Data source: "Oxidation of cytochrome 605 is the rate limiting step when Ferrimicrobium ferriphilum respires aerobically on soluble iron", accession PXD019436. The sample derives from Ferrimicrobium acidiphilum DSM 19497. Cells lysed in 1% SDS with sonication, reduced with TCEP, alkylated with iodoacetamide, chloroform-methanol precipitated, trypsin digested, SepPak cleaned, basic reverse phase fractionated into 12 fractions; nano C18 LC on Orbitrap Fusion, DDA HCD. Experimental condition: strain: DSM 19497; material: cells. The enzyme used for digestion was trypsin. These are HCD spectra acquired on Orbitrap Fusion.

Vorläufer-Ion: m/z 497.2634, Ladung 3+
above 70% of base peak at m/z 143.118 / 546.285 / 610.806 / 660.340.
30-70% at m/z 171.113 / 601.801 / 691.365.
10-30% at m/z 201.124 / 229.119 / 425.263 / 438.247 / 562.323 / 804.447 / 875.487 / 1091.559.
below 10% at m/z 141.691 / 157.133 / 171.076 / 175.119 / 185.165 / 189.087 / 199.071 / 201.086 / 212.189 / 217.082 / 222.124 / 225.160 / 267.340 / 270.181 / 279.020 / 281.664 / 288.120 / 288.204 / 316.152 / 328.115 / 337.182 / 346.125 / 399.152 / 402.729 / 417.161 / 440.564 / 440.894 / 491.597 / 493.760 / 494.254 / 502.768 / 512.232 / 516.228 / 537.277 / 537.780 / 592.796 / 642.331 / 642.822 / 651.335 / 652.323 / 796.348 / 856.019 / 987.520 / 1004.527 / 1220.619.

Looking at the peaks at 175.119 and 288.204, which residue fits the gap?
Subtraction gives 113.085, which matches the residue mass of leucine or isoleucine (L/I) (113.084).

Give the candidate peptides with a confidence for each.
GLVESEAIEHHLR, 99%

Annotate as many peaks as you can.
610.806 -> y10++ | 660.340 -> y11++ | 546.285 -> y9++ | 143.118 -> a2+ | 601.801 -> b11++ | 691.365 -> y5+ | 171.113 -> b2+ | 562.323 -> y4+ | 875.487 -> y7+ | 804.447 -> y6+ | 1091.559 -> y9+ | 438.247 -> y7++ | 229.119 -> int(VE) | 425.263 -> y3+ | 201.124 -> int(VE-CO) | 502.768 -> y8++ | 1004.527 -> y8+ | 175.119 -> y1+ | 651.335 -> y11-H2O++ | 288.204 -> y2+ | 288.120 -> int(SEA) | 270.181 -> b3+ | 217.082 -> int(ES) | 328.115 -> int(ESE-H2O) | 417.161 -> int(ESEA) | 592.796 -> b11-H2O++ | 537.780 -> y9-H2O++ isotope | 346.125 -> int(ESE) | 440.894 -> y11+++ isotope | 189.087 -> int(ES-CO) | 402.729 -> y6++ | 493.760 -> y8-H2O++ | 281.664 -> y4++ | 537.277 -> y9-H2O++ | 440.564 -> y11+++ | 316.152 -> int(VES) | 494.254 -> y8-NH3++ | 199.071 -> int(ES-H2O) | 337.182 -> y5-H2O++ | 201.086 -> int(EA)